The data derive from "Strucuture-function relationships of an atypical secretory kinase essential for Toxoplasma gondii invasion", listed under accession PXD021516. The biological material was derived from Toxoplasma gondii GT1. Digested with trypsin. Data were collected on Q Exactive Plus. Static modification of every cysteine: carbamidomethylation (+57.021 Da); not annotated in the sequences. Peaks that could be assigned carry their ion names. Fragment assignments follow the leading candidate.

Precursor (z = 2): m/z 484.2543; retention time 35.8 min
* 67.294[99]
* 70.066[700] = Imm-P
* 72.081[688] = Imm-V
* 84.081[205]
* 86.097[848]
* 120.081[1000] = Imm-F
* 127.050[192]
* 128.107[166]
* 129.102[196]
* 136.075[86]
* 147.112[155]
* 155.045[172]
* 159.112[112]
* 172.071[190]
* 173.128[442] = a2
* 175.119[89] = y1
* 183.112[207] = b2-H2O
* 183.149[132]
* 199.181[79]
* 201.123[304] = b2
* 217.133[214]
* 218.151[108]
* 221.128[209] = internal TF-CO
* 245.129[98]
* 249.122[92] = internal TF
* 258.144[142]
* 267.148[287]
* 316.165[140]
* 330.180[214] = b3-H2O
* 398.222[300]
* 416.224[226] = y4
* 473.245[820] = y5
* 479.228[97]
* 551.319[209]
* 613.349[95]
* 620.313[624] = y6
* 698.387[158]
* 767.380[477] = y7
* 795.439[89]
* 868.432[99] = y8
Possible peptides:
1. VTFFGPSGR [high, 99%]
Modified residues: none
Formula: C45H66N12O12
Calculated monoisotopic mass: 966.4923 Da
Share of listed intensity explained: 58%
Bond coverage: 6 of 8
Neutral mass: 966.494 Da